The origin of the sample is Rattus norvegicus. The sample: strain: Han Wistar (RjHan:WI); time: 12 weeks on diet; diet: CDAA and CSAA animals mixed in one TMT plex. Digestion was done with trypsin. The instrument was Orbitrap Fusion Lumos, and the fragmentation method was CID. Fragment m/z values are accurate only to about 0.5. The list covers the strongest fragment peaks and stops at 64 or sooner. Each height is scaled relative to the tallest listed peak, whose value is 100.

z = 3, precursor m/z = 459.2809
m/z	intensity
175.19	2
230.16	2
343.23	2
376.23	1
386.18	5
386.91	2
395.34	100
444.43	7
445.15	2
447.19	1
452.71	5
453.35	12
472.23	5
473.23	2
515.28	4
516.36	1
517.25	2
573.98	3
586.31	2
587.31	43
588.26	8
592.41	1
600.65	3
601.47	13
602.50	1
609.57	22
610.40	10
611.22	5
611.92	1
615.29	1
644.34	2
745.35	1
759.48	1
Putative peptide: [TMT6plex]-IEDGTVK[TMT6plex]R, very strong
Modifications: a TMT 6/10/11-plex tag on the N-terminus and a TMT 6/10/11-plex tag on K7 | Formula: C54[13C]8H108N14[15N]2O18 | Theoretical neutral mass: 1374.8237 Da | Precursor mass error: -2.0 ppm | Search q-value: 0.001
Explained peaks: 175.19: y1, 343.23: b1, 395.34: y5 2+, 452.71: y6 2+, 472.23: b2, 473.23: b2 M+1, 515.28: y2-NH3, 516.36: y2-NH3 M+1, 587.31: b3, 588.26: b3 M+1, 601.47: b7 2+, 644.34: b4, 745.35: b5